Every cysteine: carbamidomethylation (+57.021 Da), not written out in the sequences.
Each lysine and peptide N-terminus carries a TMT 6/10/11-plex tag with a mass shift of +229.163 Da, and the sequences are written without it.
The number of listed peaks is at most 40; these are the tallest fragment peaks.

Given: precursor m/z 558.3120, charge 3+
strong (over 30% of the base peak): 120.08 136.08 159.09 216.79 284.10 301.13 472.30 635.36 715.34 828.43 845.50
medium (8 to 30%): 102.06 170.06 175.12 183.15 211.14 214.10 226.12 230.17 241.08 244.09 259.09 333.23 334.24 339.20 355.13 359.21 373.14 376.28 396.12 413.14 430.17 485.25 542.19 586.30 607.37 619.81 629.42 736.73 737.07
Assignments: 175.12 = y1 +R; 485.25 = y3 +YF; 586.30 = y4 +T; 715.34 = y5 +E; 828.43 = y6 +I; 359.21 = b1 +E; 472.30 = b2 +L; 635.36 = b3 +Y; 845.50 = b5 +PL; 607.37 = a3; 183.15 = internal-PL-CO; 211.14 = internal-PL; 102.06 = E immonium; 120.08 = F immonium; 136.08 = Y immonium; 230.17 = whole tag
Top hit: ELYPLIETYFR
P(correct): 99%
Mods: only the fixed ones; Precursor error: +4.0 ppm; Protein: Glutamyl aminopeptidase (Enpep, P50123); Residues: 702-712; Precursor neutral mass: 1671.914 Da; Order not fixed by the main ion series: P4-L5, Y9-F10

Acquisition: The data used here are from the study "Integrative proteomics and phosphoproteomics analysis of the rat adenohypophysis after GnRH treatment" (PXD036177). Origin (species): Rattus norvegicus. Conditions of this sample: material: adenohypophysis; multiplexed conditions: negative control and GnRH (gonadorelin) treated. Protein digestion was performed with trypsin. Instrument: Q Exactive HF (fragmentation by HCD).